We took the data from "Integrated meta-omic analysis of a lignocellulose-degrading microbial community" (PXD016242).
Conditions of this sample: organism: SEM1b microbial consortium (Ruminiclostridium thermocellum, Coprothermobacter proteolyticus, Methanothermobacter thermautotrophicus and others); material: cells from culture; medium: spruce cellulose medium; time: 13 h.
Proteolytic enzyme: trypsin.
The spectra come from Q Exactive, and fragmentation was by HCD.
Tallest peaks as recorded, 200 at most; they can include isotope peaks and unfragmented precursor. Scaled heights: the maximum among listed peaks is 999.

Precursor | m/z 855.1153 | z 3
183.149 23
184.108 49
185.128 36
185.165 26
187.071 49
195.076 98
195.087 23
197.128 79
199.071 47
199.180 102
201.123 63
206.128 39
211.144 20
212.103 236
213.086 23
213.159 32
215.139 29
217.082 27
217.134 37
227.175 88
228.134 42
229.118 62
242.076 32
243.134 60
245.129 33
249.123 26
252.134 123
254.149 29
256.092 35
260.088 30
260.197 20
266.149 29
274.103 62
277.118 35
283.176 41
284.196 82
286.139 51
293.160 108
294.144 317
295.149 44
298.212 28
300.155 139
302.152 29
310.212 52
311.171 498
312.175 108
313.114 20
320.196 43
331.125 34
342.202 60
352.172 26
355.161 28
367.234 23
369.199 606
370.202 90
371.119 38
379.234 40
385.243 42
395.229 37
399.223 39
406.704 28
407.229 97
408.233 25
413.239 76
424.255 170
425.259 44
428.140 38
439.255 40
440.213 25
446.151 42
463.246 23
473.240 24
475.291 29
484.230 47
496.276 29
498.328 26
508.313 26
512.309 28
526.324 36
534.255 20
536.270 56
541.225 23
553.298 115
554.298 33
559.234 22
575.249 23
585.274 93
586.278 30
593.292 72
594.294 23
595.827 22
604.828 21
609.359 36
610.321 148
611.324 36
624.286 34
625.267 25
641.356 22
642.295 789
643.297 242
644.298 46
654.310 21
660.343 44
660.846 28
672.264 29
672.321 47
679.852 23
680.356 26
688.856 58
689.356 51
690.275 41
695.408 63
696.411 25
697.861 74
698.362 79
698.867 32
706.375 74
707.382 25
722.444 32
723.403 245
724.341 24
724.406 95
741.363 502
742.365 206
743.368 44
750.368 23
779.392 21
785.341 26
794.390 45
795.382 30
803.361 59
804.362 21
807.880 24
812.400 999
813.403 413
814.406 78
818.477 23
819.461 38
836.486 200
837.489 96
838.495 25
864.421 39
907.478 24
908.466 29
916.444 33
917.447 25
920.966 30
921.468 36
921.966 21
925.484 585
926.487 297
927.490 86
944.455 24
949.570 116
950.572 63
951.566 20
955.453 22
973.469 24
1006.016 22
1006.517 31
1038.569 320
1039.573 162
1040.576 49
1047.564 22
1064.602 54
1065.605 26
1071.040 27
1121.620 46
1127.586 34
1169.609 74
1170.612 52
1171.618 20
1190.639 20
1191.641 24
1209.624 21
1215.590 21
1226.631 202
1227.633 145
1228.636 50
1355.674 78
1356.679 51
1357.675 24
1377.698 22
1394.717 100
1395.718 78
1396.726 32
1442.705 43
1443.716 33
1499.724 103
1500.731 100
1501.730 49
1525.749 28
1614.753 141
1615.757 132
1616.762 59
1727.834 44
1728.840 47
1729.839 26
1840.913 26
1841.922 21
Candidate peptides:
- NPVLEGILLDGSEGMLIAVGTDGHR - very high, 99%
Calculated mass: 2562.3112 Da
Explained intensity: 86%
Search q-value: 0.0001
Measured neutral mass: 2562.324 Da
Peak identities:
184.108,a2
185.128,internal IA
185.165,internal VL-CO
187.071,internal EG
195.076,b2-NH3
195.087,internal GH
197.128,internal PV
199.071,internal SE-H2O
199.180,internal IL-CO
201.123,internal LD-CO
212.103,b2
213.159,internal VL
215.139,internal LE-CO
217.082,internal SE
227.175,internal IL
228.134,internal AVG
229.118,internal LD
242.076,internal DGS-H2O
243.134,internal LE
256.092,internal GSE-H2O
260.088,internal DGS
274.103,internal GSE
283.176,a3
284.196,internal GIL
286.139,internal LDG
293.160,b3-H2O
294.144,b3-NH3
295.149,b3-NH3 M+1
298.212,internal LIA
300.155,internal LEG
302.152,internal GML
310.212,internal PVL
311.171,b3
312.175,b3 M+1
331.125,internal GSEG
342.202,internal VLE
352.172,y3-NH3
369.199,y3
370.202,y3 M+1
399.223,internal VLEG
406.704,y8(2+)
407.229,b4-NH3
408.233,b4-NH3 M+1
413.239,internal LEGI
424.255,b4
425.259,b4 M+1
439.255,internal PVLE
463.246,y9(2+)
484.230,y4
496.276,internal PVLEG
536.270,b5-NH3
553.298,b5
554.298,b5 M+1
585.274,y5
586.278,y5 M+1
593.292,b6-NH3
594.294,b6-NH3 M+1
609.359,internal PVLEGI
610.321,b6
611.324,b6 M+1
624.286,y6-H2O
625.267,y6-NH3
642.295,y6
643.297,y6 M+1
644.298,y6 M+2
695.408,a7
696.411,a7 M+1
706.375,b7-NH3
707.382,b7-NH3 M+1
723.403,b7
724.341,y7-NH3
724.406,b7 M+1
741.363,y7
742.365,y7 M+1
743.368,y7 M+2
750.368,y15(2+)
794.390,y8-H2O
807.880,y16(2+)
812.400,y8
813.403,y8 M+1
814.406,y8 M+2
818.477,b8-H2O
819.461,b8-NH3
836.486,b8
837.489,b8 M+1
838.495,b8 M+2
864.421,y17(2+)
907.478,y9-H2O
908.466,y9-NH3
920.966,y18(2+)
921.468,y18(2+) M+1
921.966,y18(2+) M+2
925.484,y9
926.487,y9 M+1
927.490,y9 M+2
949.570,b9
950.572,b9 M+1
1006.016,y20(2+)
1006.517,y20(2+) M+1
1038.569,y10
1039.573,y10 M+1
1040.576,y10 M+2
1047.564,b10-NH3
1064.602,b10
1065.605,b10 M+1
1121.620,b11
1169.609,y11
1170.612,y11 M+1
1171.618,y11 M+2
1190.639,b12-H2O
1191.641,b12-H2O M+1
1226.631,y12
1227.633,y12 M+1
1228.636,y12 M+2
1355.674,y13
1356.679,y13 M+1
1357.675,y13 M+2
1377.698,b14-NH3
1394.717,b14
1395.718,b14 M+1
1396.726,b14 M+2
1442.705,y14
1443.716,y14 M+1
1499.724,y15
1500.731,y15 M+1
1501.730,y15 M+2
1525.749,b15
1614.753,y16
1615.757,y16 M+1
1616.762,y16 M+2
1727.834,y17
1728.840,y17 M+1
1729.839,y17 M+2
1840.913,y18
1841.922,y18 M+1